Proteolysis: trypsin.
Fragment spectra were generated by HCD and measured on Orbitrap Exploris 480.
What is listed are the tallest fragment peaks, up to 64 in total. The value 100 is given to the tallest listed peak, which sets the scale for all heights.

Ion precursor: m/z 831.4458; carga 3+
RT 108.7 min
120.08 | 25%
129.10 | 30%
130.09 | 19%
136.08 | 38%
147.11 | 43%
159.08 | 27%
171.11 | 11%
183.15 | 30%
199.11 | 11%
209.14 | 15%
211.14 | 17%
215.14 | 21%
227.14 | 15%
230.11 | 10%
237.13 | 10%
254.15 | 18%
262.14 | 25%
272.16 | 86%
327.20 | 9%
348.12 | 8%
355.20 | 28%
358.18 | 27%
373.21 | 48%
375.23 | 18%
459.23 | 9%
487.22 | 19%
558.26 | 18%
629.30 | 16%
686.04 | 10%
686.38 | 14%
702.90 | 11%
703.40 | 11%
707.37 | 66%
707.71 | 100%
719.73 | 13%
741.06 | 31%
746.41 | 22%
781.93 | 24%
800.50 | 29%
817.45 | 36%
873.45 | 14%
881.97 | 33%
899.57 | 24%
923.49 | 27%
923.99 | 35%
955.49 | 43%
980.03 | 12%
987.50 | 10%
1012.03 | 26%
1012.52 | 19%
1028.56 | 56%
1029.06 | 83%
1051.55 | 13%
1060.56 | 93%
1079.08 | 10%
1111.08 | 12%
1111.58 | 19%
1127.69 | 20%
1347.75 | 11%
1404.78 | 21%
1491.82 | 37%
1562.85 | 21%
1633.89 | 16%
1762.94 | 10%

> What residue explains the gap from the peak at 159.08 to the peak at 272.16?
The gap is 113.08, which matches leucine or isoleucine (L/I), residue mass 113.08.

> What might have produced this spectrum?
TGLTPLM(ox)EAASGGYVEVGRVLLDK
Posterior probability: 90%

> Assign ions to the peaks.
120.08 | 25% none
129.10 | 30% y1-H2O
130.09 | 19% y1-NH3
136.08 | 38% immonium Y
147.11 | 43% y1
159.08 | 27% b2
171.11 | 11% int(GL)
183.15 | 30% int(PL-CO)
199.11 | 11% int(TP)
209.14 | 15% none
211.14 | 17% int(PL)
215.14 | 21% int(LT)
227.14 | 15% none
230.11 | 10% int(AAS)
237.13 | 10% none
254.15 | 18% b3-H2O
262.14 | 25% y2
272.16 | 86% b3
327.20 | 9% none
348.12 | 8% int(M(ox)EA)
355.20 | 28% b4-H2O
358.18 | 27% int(PLM(ox))
373.21 | 48% b4
375.23 | 18% y3
459.23 | 9% int(TPLM(ox))
487.22 | 19% int(PLM(ox)E)
558.26 | 18% int(PLM(ox)EA)
629.30 | 16% int(PLM(ox)EAA)
686.04 | 10% none
686.38 | 14% none
702.90 | 11% y13++
703.40 | 11% y13++ M+1
707.37 | 66% none
707.71 | 100% none
719.73 | 13% none
741.06 | 31% y21+++
746.41 | 22% y14++
781.93 | 24% y15++
800.50 | 29% y7
817.45 | 36% y16++
873.45 | 14% y17-NH3++
881.97 | 33% y17++
899.57 | 24% y8
923.49 | 27% y18-CH4SO++
923.99 | 35% y18-CH4SO++ M+1
955.49 | 43% y18++
980.03 | 12% y19-CH4SO++
987.50 | 10% none
1012.03 | 26% y19++
1012.52 | 19% none
1028.56 | 56% y20-CH4SO++
1029.06 | 83% y20-CH4SO++ M+1
1051.55 | 13% y20-H2O++
1060.56 | 93% y20++
1079.08 | 10% y21-CH4SO++
1111.08 | 12% y21++
1111.58 | 19% y21++ M+1
1127.69 | 20% y10
1347.75 | 11% none
1404.78 | 21% y13
1491.82 | 37% y14
1562.85 | 21% y15
1633.89 | 16% y16
1762.94 | 10% y17